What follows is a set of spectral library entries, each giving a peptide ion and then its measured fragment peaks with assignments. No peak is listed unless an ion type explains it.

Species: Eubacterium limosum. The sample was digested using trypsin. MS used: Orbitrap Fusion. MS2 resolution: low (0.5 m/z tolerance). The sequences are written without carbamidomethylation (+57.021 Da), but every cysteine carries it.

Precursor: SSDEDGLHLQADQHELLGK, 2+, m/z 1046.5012
695.0	24	y12++
696.6	15	y6+
780.1	82	y14++
813.5	14	a8+
823.5	13	b8-H2O+
824.5	33	y7+
825.6	17	y7+ iso1
832.1	40	b15++
841.4	26	b8+
842.4	10	b8+ iso1
888.7	38	b16++
902.2	34	y16++
939.7	11	y8+
945.3	100	b17++
954.5	26	b9+
955.6	19	b9+ iso1
1010.7	29	y9+
1011.5	23	y9+ iso1
1037.7	51	parent-H2O++
1082.5	27	b10+
1138.6	23	y10+
1139.6	16	y10+ iso1
1153.7	13	b11+
1251.7	37	y11+
1252.8	16	y11+ iso1
1268.6	55	b12+
1269.6	35	b12+ iso1
1388.9	25	y12+
1389.8	18	y12+ iso1
1533.7	12	b14+
ID confidence: high, 99%

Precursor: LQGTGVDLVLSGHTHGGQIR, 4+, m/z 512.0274
225.2	3	b2-NH3+
242.1	6	b2+
388.4	13	y11+++
416.2	2	y3+
421.4	10	y12+++
481.7	12	y9++
525.5	26	y10++
549.6	8	y16+++
582.0	55	y11++
602.2	100	y18+++
631.5	15	y12++
639.3	12	b13++
671.4	7	b7+
672.4	2	b7+ iso1
745.6	6	y14++
766.4	6	b8-H2O+
784.5	7	b8+
785.6	2	b8+ iso1
883.6	5	b9+
ID confidence: high, 99%

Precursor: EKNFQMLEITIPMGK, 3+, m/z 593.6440
355.2	6	b3-NH3+
380.4	21	y7++
432.3	100	y4+
433.3	18	y4+ iso1
446.3	12	b7++
510.8	31	b8++
545.4	50	y5+
546.4	14	y5+ iso1
567.2	74	b9++ or y10++
618.1	50	b10++
646.4	83	y6+
665.6	64	b11-H2O++
674.6	42	b11++
759.5	45	y7+
778.4	8	b6+
873.5	8	b7-H2O+
888.5	30	y8+
889.6	16	y8+ iso1
891.5	8	b7+
1002.6	15	b8-H2O+
1003.5	9	b8-H2O+ iso1
1020.6	17	b8+
1021.5	10	b8+ iso1
ID confidence: high, 99%

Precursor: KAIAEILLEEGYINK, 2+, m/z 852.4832
513.3	10	b5+
594.4	21	y5+
626.4	23	b6+
723.5	29	y6+
724.5	7	y6+ iso1
739.6	100	b7+
740.5	26	b7+ iso1
834.5	16	y7-H2O+ or b8-H2O+
843.8	28	parent-H2O++
965.6	26	y8+
966.6	14	y8+ iso1
981.6	20	b9+
1078.7	25	y9+
1110.8	13	b10+
1111.8	7	b10+ iso1
1167.9	12	b11+
1168.7	9	b11+ iso1
1191.7	19	y10+
1192.8	11	y10+ iso1
1320.8	11	y11+
1321.7	9	y11+ iso1
1330.9	9	b12+
1331.8	9	b12+ iso1
1391.7	14	y12+
1392.8	11	y12+ iso1
1443.9	16	b13+
1445.0	15	b13+ iso1
1576.0	11	y14+
ID confidence: high, 99%